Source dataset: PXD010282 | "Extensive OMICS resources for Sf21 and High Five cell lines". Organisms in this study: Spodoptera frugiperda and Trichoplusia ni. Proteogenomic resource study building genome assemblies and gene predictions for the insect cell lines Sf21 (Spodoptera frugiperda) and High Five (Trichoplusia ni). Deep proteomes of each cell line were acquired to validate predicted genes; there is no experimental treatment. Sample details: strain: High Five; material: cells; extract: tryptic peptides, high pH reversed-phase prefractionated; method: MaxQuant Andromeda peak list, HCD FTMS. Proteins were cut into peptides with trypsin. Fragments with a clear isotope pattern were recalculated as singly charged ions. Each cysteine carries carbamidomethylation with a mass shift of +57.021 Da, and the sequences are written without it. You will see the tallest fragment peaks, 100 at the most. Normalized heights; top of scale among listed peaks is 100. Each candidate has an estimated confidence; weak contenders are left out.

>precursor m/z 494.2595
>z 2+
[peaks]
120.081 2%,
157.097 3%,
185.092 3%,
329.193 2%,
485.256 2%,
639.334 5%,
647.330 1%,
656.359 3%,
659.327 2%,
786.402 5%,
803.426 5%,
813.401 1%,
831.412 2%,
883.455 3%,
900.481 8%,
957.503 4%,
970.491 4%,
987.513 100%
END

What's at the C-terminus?
It is arginine (R).

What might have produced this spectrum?
SPFGGGRPGR
Certainty: very high

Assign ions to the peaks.
y3 +PGR: 329.19
y7: 656.36
y8 +F: 803.43
y9 +P: 900.48
b2 +SP: 185.09
b7: 659.33
b9 +PG: 813.40
y7-NH3: 639.33
y8-NH3: 786.40
y9-NH3: 883.46
a2: 157.10
p-H2O(2+): 485.26
p: 987.51
immonium F: 120.08

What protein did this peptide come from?
Small ribosomal subunit protein uS4 (LOC118265952, A0A9R0EHL9, Spodoptera frugiperda), residues 164 to 173; number of other genes with the same peptide: 3.